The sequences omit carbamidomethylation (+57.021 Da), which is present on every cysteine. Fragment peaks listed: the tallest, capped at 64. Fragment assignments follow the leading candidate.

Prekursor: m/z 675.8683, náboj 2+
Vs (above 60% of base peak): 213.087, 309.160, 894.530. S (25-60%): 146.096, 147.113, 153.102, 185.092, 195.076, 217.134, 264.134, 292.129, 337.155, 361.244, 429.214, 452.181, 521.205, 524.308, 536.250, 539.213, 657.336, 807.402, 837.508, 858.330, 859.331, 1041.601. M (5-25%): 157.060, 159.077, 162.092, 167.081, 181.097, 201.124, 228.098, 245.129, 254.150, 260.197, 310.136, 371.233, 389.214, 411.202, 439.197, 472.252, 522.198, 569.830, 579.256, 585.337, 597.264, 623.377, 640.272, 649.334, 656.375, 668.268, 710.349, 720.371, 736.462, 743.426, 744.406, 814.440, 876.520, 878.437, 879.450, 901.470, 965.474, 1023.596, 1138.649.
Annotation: y_1 147.113, y_2 260.197, y_3 361.244, y_4 524.308, y_5 623.377, y_6 736.462, y_7 837.508, y_8 894.530, y_9 1041.601, y_10 1138.649, y_10²⁺ 569.830, b_2 213.087, b_3 310.136, y_8-H2O 876.520, y_9-H2O 1023.596, b_2-H2O 195.076, b_3-H2O 292.129, b_4-H2O 439.197, b_6-H2O 597.264, b_7-H2O 710.349, a_2 185.092, int. GT 159.077, int. PF-CO 217.134, int. PF 245.129
Hits:
#1 [Delta:H(2)C(2)]-EGPFGTLVYTIK (confidence 75%)
Precursor neutral mass: 1349.722 Da

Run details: Biological source: Mus musculus. Proteolytic enzyme: trypsin. Acquisition details: instrument Q Exactive HF, fragmentation HCD.